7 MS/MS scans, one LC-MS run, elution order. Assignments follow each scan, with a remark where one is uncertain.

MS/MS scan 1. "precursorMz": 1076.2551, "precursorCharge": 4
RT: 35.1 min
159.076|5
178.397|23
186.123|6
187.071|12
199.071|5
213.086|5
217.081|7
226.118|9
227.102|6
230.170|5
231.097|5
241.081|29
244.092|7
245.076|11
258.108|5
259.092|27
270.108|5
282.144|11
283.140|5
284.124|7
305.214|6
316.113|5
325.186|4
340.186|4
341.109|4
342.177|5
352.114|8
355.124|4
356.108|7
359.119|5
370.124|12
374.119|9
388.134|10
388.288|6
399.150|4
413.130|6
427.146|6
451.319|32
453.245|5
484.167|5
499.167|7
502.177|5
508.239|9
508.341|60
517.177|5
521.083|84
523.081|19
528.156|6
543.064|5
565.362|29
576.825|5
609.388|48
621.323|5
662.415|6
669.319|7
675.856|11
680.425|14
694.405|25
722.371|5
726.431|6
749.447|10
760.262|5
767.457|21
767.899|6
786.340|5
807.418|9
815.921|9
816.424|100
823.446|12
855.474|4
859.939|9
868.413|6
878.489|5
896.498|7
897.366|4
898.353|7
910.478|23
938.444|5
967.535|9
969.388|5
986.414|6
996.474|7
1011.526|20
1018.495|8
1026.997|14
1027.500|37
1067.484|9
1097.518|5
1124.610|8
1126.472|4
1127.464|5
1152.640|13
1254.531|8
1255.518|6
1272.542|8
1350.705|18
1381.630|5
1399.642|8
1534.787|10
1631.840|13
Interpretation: NVQQDNSEAGTQPQVQTDAQQTSQSPPSPELTSEENK[TMTpro] (very likely, 90%)
Formula: C169[13C]7H282N50[15N]2O73
Bonds covered: 15 of 36
Protein match: Heat shock protein 105 kDa (HSPH1, Q92598)
Taxon: Homo sapiens
What each peak is: 816.42: y_12++ | 451.32: y_1 | 565.36: y_2 | 694.41: y_3 | 910.48: y_5 | 1011.53: y_6 | 1350.71: y_9 | 1631.84: y_12 | 823.45: y_4 | 675.86: y_9++ | 282.14: int. SPP | 1534.79: y_11 | 859.94: y_13++ | 508.24: int. PPSPE | 807.42: y_12-H2O++ | 1254.53: b_12-H2O | 1272.54: b_12 | 1124.61: y_7 | 898.35: b_8-NH3 | 669.32: int. PQVQTD | 986.41: b_9 | 186.12: a_2 | 305.21: tag ion | 767.90: y_11++ | 1255.52: b_12-NH3 | 786.34: b_7 | 621.32: int. PPSPEL | 453.25: int. QPQV | 258.11: int. EAG | 969.39: b_9-NH3 | 342.18: b_3 | 1127.46: b_11-NH3 | 897.37: b_8-H2O | 340.19: int. PEL | 325.19: int. PQV | 1126.47: b_11-H2O

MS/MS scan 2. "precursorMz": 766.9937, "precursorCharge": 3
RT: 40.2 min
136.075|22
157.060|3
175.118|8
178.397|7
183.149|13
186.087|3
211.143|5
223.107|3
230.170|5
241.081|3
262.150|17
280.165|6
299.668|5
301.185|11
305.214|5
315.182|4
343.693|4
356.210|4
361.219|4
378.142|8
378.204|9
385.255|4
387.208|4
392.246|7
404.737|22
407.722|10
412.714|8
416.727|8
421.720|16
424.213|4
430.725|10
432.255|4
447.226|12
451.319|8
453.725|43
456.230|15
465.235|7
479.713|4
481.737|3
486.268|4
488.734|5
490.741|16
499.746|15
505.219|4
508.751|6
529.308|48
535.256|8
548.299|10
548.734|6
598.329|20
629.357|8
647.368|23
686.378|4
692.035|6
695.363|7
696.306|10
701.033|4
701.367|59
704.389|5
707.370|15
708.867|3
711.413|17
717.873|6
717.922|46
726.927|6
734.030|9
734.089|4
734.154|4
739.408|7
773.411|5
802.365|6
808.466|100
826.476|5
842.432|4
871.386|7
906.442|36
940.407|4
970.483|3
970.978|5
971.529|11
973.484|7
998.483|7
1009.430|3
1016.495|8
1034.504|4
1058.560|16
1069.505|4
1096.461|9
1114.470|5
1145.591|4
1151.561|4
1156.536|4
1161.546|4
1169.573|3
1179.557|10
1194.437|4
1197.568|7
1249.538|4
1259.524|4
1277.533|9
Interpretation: [TMTpro]-SSS[Phospho]VGS[Phospho]SSSYPIS[Phospho]PAVSR (toss-up, 45%); alternatively [TMTpro]-SS[Phospho]SVGS[Phospho]SSSYPIS[Phospho]PAVSR (long shot, 30%); alternatively [TMTpro]-SSS[Phospho]VGSS[Phospho]SSYPIS[Phospho]PAVSR (long shot, 10%); alternatively [TMTpro]-SS[Phospho]SVGSS[Phospho]SSYPIS[Phospho]PAVSR (long shot, 10%)
Protein match: Plectin (PLEC, Q15149)
Taxon: Homo sapiens
What each peak is, taking the likeliest candidate: 808.47: y_8-H3PO4 | 529.31: y_5 | 453.73: y_8++ | 906.44: y_8 | 647.37: b_4-H3PO4 | 136.08: imm(Y) | 404.74: y_8-H3PO4++ | 598.33: y_6-H3PO4 | 262.15: y_2 | 711.41: y_7-H3PO4 | 1058.56: y_10-H3PO4 | 183.15: int. PI-CO | 971.53: y_9-H3PO4 | 548.30: b_3-H3PO4 | 696.31: y_6 | 378.14: int. PIS[Phospho] | 175.12: y_1 | 535.26: y_9++ | 871.39: b_6-H3PO4 | 392.25: b_1 | 802.37: b_5 | 305.21: tag ion | 704.39: b_5-H3PO4 | 299.67: y_6-H3PO4++ | 211.14: int. PI | 1145.59: y_11-H3PO4 | 1069.51: y_9 | 361.22: y_3 | 1156.54: y_10 | 486.27: y_9-H3PO4++ | 356.21: y_7-H3PO4++ | 432.26: y_4

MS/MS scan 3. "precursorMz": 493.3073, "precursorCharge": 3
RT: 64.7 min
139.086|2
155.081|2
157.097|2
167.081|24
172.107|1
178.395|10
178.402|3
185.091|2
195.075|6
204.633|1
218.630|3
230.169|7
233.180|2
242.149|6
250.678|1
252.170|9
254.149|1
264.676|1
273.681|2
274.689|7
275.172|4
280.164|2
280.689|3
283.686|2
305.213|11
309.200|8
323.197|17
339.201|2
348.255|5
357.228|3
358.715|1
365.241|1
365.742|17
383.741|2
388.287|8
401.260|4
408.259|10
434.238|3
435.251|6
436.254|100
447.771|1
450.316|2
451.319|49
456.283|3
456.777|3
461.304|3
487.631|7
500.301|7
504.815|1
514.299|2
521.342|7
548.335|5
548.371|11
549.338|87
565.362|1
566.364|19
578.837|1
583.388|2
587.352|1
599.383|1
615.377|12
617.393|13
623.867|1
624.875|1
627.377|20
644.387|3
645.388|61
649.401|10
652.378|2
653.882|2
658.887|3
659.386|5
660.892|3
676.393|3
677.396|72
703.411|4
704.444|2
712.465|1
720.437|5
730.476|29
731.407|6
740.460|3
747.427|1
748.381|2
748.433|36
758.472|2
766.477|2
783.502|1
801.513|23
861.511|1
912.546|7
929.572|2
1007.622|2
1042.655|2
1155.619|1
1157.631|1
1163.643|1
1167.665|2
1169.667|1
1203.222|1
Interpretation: [TMTpro]-MLQAIS[Dehydrated]PK[TMTpro] (likely, 80%); alternatively [TMTpro]-MLQALS[Dehydrated]PK[TMTpro] (long shot, 10%)
What each peak is, taking the likeliest candidate: 436.25: b_1 | 549.34: b_2 | 677.40: b_3 | 451.32: y_1 | 748.43: b_4 | 730.48: y_4 | 167.08: int. S[Dehydrated]P | 801.51: y_5 | 365.74: y_4++ | 617.39: y_3 | 548.37: y_2 | 305.21: tag ion | 649.40: a_3 | 408.26: a_1 | 309.20: y_3++ | 274.69: y_2++ | 487.63: precursor-NH3+++ | 521.34: a_2 | 242.15: int. LQ | 731.41: b_4-NH3 | 720.44: a_4 | 659.39: b_3-H2O | 401.26: y_5++ | 456.78: y_6-NH3++ | 456.28: y_6-H2O++ | 357.23: y_4-NH3++ | 929.57: y_6 | 139.09: int. S[Dehydrated]P-CO | 280.16: int. IS[Dehydrated]P | 1042.66: y_7 | 861.51: b_5 | 783.50: y_5-H2O | 712.47: y_4-H2O | 254.15: int. AIS[Dehydrated] | 599.38: y_3-H2O

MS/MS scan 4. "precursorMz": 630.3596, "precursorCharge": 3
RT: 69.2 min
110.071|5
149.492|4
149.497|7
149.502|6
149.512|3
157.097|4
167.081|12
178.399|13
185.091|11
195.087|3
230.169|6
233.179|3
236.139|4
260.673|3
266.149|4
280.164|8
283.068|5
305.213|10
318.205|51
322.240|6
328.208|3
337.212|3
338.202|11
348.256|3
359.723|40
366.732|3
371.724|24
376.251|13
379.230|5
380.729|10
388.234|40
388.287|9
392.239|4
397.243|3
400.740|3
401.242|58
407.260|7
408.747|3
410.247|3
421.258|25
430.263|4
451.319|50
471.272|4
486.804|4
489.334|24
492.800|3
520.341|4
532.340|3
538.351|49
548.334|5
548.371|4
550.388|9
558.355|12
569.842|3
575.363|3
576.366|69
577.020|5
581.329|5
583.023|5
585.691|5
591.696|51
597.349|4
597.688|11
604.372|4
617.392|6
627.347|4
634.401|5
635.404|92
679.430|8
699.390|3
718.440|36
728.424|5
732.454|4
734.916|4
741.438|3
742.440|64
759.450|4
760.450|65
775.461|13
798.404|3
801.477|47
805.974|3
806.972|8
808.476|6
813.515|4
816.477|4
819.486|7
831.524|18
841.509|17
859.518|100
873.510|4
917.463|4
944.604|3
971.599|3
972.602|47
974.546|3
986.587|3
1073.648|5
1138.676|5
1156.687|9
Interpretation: [TMTpro]-ALSPSVLTT[Phospho]PSK[TMTpro] (near certain, 99%)
Formula: C69[13C]14H144N15[15N]4O27P
Bonds covered: 10 of 11
Protein match: Protein HIRA (HIRA, P54198)
Taxon: Homo sapiens
Termini: one end was not made by the enzyme
What each peak is: 859.52: b_6 | 635.40: y_3 | 576.37: b_3 | 760.45: b_5 | 742.44: b_5-H2O | 318.21: y_3++ | 451.32: y_1 | 538.35: y_2 | 972.60: b_7 | 359.72: y_4-H3PO4++ | 718.44: y_4-H3PO4 | 489.33: b_2 | 831.52: a_6 | 841.51: b_6-H2O | 376.25: b_1 | 558.36: b_3-H2O | 167.08: int. SP-H2O | 185.09: int. SP | 305.21: tag ion | 1156.69: b_9-H3PO4 | 819.49: y_5-H3PO4 | 617.39: y_3-H2O | 283.07: int. TT[Phospho] | 1073.65: b_8 | 732.45: a_5 | 157.10: int. SP-CO | 917.46: y_5 | 548.37: a_3 | 520.34: y_2-H2O | 798.40: y_4-H2O | 410.25: y_5-H3PO4++ | 260.67: y_2-H2O++ | 348.26: a_1 | 944.60: a_7 | 397.24: int. PSVL

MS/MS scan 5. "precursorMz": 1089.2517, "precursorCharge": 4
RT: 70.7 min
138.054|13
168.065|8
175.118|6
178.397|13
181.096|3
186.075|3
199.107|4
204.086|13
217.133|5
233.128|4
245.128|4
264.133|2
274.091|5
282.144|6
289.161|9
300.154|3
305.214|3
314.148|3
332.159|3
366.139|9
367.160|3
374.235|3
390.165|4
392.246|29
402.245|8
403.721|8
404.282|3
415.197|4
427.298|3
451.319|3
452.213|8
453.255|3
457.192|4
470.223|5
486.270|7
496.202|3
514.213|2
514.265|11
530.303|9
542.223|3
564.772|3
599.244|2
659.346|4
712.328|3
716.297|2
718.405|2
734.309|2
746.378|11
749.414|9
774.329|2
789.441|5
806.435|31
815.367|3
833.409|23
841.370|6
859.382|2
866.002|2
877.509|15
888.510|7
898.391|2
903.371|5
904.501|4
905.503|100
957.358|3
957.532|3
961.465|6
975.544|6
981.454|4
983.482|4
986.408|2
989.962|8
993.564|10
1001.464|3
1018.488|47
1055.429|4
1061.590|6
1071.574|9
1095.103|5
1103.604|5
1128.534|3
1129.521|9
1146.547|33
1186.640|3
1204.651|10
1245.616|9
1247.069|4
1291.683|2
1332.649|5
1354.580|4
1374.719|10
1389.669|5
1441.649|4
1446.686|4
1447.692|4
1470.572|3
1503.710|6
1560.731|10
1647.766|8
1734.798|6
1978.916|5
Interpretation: [TMTpro]-SPPYGVPTTST[Phospho]PYEGPTEEPFSSGGGGSVQGQSSEQLNR with an M+1 precursor (very likely, 85%); alternatively [TMTpro]-SPPYGVPTTSTPYEGPT[Phospho]EEPFSSGGGGSVQGQSSEQLNR with an M+1 precursor (long shot, 10%)
Formula: C177[13C]7H280N47[15N]2O71P
Bonds covered: 26 of 38
Protein match: Mitochondrial outer membrane protein SLC25A46 (SLC25A46, Q96AG3)
Taxon: Homo sapiens
What each peak is, taking the likeliest candidate: 905.50: b_6 | 1018.49: y_9 | 1146.55: y_10 | 806.44: b_5 | 392.25: b_1 | 833.41: y_7 | 877.51: a_6 | 514.27: int. PPYGV | 746.38: y_6 | 1560.73: y_16 | 1204.65: b_9 | 1374.72: b_11-H3PO4 | 1245.62: y_11 | 289.16: y_2 | 1129.52: y_10-NH3 | 530.30: y_4 | 749.41: b_4 | 989.96: y_20++ | 402.25: y_3 | 1647.77: y_17 | 175.12: y_1 | 282.14: int. PTT-H2O | 1503.71: y_15 | 1734.80: y_18 | 961.47: y_8 | 1389.67: y_13 | 1103.60: b_8 | 217.13: int. PF-CO | 1978.92: y_20 | 1332.65: y_12 | 981.45: y_20-NH3++ | 457.19: int. PTEE | 1447.69: y_14 iso1 | 415.20: int. PPYG | 659.35: y_5 | 199.11: int. PT | 1446.69: y_14 | 390.17: int. PYE | 245.13: int. PF | 564.77: y_10-H2O++ | 1001.46: y_9-NH3 | 305.21: tag ion | 181.10: int. PT-H2O | 1128.53: y_10-H2O | 332.16: int. PFS | 300.15: int. PTT | 314.15: int. PFS-H2O | 1186.64: b_9-H2O | 859.38: y_18-NH3++ | 1291.68: b_10

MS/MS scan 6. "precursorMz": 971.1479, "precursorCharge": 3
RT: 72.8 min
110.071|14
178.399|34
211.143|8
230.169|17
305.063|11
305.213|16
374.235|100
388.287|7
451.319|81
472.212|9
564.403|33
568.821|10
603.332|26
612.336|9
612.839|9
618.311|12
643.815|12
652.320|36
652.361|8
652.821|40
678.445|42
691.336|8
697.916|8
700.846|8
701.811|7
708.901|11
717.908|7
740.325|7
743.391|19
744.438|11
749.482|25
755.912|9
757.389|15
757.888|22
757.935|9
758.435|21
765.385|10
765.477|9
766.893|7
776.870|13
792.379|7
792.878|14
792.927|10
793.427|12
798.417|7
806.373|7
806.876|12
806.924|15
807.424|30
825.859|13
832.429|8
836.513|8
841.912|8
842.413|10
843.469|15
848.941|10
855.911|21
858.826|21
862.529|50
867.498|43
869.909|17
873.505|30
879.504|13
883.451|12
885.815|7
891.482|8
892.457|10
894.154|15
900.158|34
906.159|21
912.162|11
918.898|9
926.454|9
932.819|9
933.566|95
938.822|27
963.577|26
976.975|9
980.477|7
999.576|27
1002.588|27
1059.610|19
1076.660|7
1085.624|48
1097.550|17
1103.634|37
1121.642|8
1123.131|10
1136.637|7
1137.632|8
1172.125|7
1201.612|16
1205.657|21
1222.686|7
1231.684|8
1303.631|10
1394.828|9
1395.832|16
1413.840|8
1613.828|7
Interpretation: [TMTpro]-S[Phospho]PTLSQVHS[Phospho]PLVTS[Phospho]PSANLK[TMTpro] (near certain, 99%)
Formula: C106[13C]14H204N27[15N]4O45P3
Bonds covered: 11 of 19
Protein match: B-cell CLL/lymphoma 9-like protein (BCL9L, Q86UU0)
Taxon: Homo sapiens
What each peak is: 933.57: y_6 | 451.32: y_1 | 678.45: y_3 | 652.82: b_9-H3PO4++ iso1 | 1103.63: y_8-H3PO4 | 652.32: b_9-H3PO4++ | 564.40: y_2 | 1002.59: y_7-H3PO4 | 999.58: b_7-H3PO4 | 749.48: y_4 | 757.89: b_11-H3PO4++ iso1 | 855.91: b_12++ | 1097.55: b_7 | 305.21: tag ion | 1201.61: y_8 | 757.39: b_11-H3PO4++ | 806.92: b_12-H3PO4++ | 110.07: imm(H) | 806.88: b_11++ iso1 | 1303.63: b_9-H3PO4 | 568.82: b_8-H3PO4++ | 765.39: b_4-H2O | 755.91: y_11++ | 472.21: b_1 | 1137.63: b_8-H3PO4 iso1 | 836.51: y_5 | 700.85: b_10-H3PO4++ | 1136.64: b_8-H3PO4 | 806.37: b_11++ | 980.48: b_6-H2O

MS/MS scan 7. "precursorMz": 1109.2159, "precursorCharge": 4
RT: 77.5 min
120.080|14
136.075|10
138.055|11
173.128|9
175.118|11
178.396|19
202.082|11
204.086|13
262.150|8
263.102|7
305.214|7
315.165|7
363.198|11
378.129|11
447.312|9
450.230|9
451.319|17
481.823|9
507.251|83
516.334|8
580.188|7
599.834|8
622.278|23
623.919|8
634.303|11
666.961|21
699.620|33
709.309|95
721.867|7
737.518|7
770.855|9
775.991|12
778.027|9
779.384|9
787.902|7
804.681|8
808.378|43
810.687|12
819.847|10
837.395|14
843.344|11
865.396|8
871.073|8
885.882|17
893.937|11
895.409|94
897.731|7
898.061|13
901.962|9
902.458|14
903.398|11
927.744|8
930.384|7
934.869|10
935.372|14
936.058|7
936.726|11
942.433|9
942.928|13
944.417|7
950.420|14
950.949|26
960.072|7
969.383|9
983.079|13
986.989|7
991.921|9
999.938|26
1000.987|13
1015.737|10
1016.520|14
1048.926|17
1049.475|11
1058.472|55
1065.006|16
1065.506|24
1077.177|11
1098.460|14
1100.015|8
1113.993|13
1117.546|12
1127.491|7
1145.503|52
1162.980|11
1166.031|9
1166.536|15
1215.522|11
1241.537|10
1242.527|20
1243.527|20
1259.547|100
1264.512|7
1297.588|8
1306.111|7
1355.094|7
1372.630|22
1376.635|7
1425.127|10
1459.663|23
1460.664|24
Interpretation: [TMTpro]-K[TMTpro]RS[Phospho]S[Phospho]S[Phospho]EDDDLDVESDFDDASINSYSVSDGSTSR (near certain, 98%)
Formula: C159[13C]14H274N43[15N]4O82P3
Bonds covered: 21 of 32
Protein match: Chromodomain-helicase-DNA-binding protein 4 (CHD4, Q14839)
Taxon: Homo sapiens
What each peak is: 1259.55: y_12 | 709.31: y_7 | 895.41: y_9 | 507.25: y_5 | 1058.47: y_10 | 1145.50: y_11 | 808.38: y_8 | 699.62: b_11+++ | 999.94: b_11-H3PO4++ | 1460.66: y_14 iso1 | 622.28: y_6 | 1459.66: y_14 | 1372.63: y_13 | 1048.93: b_11++ | 885.88: b_9-H3PO4++ | 935.37: b_9++ iso1 | 120.08: imm(F) | 1098.46: b_12++ | 1113.99: b_13-H3PO4++ | 363.20: y_3 | 378.13: int. DFD | 202.08: int. NS | 1049.48: b_12-H3PO4++ | 175.12: y_1 | 1162.98: b_13++ | 136.08: imm(Y) | 1241.54: y_12-H2O | 934.87: b_9++ | 819.85: b_7++ | 447.31: b_2++ | 450.23: y_4 | 770.86: b_7-H3PO4++ | 481.82: b_3-H3PO4++ | 262.15: y_2 | 1127.49: y_11-H2O | 737.52: b_1 | 263.10: int. DF | 305.21: tag ion | 315.17: int. SIN

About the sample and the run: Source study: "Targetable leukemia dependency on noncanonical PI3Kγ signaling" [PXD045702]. The sample was taken from Homo sapiens. Sample conditions: extract: phosphopeptide enrichment (Fe-NTA). enzyme=trypsin. Spectra from Orbitrap Fusion Lumos, fragmentation method HCD.